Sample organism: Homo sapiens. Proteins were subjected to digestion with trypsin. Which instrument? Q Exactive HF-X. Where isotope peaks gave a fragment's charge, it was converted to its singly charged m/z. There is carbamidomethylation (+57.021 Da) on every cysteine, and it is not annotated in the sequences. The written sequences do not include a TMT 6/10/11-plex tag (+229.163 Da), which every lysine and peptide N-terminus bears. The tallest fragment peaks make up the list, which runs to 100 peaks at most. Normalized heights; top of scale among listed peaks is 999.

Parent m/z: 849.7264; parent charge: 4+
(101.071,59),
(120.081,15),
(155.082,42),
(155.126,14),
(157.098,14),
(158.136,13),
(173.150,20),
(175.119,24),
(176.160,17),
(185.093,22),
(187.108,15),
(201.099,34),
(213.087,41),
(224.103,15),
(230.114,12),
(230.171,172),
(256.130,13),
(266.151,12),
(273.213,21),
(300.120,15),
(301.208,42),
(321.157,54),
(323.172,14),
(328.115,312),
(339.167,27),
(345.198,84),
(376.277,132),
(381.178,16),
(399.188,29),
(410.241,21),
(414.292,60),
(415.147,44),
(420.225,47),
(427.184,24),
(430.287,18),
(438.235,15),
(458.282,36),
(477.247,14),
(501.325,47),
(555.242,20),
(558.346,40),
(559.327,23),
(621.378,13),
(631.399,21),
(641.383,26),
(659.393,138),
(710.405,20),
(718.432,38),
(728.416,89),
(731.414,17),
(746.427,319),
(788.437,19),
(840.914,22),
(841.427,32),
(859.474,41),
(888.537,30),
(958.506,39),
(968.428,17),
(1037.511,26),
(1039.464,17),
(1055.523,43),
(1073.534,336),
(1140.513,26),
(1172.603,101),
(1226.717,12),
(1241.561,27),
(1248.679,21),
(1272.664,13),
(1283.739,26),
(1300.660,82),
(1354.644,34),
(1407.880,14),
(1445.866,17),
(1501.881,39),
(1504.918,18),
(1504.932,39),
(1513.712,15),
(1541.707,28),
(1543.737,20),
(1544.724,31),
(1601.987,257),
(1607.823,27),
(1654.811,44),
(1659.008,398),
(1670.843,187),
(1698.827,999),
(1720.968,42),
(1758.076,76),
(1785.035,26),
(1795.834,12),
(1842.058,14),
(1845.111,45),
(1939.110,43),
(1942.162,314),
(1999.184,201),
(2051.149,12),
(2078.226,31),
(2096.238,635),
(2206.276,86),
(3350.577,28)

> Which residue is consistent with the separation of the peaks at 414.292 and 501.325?
Gap: 87.033 | Match: serine (S) | Residue mass: 87.032

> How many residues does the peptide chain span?
The peptide is 25 residues long.

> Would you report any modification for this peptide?
The answer is no.

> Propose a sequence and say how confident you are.
ALSGTSPDDVQPGPSVGPPSKDKDK
Certainty: 99%
Other possibilities: none found

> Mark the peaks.
376.277 is y1 +K | 1407.880 is y6 | 1504.932 is y7 +P | 1601.987 is y8 +P | 1659.008 is y9 +G | 1758.076 is y10 +V | 1845.111 is y11 +S | 1942.162 is y12 +P | 1999.184 is y13 +G | 2096.238 is y14 +P | 301.208 is b1 +A | 414.292 is b2 +L | 501.325 is b3 +S | 558.346 is b4 +G | 659.393 is b5 +T | 746.427 is b6 +S | 958.506 is b8 +PD | 1073.534 is b9 +D | 1172.603 is b10 +V | 1300.660 is b11 +Q | 2078.226 is y14-H2O | 2206.276 is y15-H2O | 641.383 is b5-H2O | 728.416 is b6-H2O | 1055.523 is b9-H2O | 273.213 is a1 | 631.399 is a5 | 718.432 is a6 | 1272.664 is a11 | 155.082 is int(PG) | 157.098 is int(VG) | 185.093 is int(SP) | 187.108 is int(SV) | 213.087 is int(PD) | 300.120 is int(SPD) | 328.115 is int(PDD) | 339.167 is int(PGPS) | 415.147 is int(SPDD) | 427.184 is int(PDDV) | 438.235 is int(PGPSV) | 555.242 is int(PDDVQ) | 101.071 is Q immonium | 230.171 is tag ion